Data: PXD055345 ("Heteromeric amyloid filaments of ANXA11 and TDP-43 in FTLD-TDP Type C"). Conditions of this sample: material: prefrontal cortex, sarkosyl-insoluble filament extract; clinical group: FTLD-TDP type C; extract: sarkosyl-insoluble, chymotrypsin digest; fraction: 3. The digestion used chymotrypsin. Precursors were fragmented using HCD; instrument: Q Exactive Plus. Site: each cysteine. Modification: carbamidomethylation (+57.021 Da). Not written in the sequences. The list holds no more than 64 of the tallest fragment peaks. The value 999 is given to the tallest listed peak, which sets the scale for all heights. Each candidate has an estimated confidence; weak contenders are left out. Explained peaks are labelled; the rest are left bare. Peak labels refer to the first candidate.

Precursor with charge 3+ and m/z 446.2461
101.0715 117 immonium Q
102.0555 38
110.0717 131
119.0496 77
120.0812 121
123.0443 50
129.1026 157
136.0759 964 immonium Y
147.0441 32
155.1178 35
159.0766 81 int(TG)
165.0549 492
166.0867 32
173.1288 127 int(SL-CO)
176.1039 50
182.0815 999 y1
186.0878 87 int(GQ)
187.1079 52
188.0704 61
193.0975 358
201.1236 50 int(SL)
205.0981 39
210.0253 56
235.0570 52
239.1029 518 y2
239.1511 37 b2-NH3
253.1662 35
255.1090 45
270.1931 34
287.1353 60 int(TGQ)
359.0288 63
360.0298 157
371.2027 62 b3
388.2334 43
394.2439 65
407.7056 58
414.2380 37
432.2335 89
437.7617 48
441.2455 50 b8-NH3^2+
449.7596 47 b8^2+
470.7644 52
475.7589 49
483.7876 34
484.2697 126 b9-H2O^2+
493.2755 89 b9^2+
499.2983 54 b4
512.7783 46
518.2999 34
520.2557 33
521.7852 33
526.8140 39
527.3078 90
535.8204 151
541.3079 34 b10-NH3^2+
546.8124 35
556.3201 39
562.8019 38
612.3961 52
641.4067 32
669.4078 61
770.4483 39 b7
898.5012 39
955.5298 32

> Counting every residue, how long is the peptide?
Residues: 12.

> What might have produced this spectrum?
VRDKITGQSLGY (very high)

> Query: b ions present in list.
b3, b4, b7, b8 and b9.

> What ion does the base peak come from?
Assignment for m/z 182.0815: y1, i.e. the last residue (Y), charge 1+.

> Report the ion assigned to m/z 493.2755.
Identity of m/z 493.2755: b9^2+ - the first 9 residues (VRDKITGQS), charge 2+.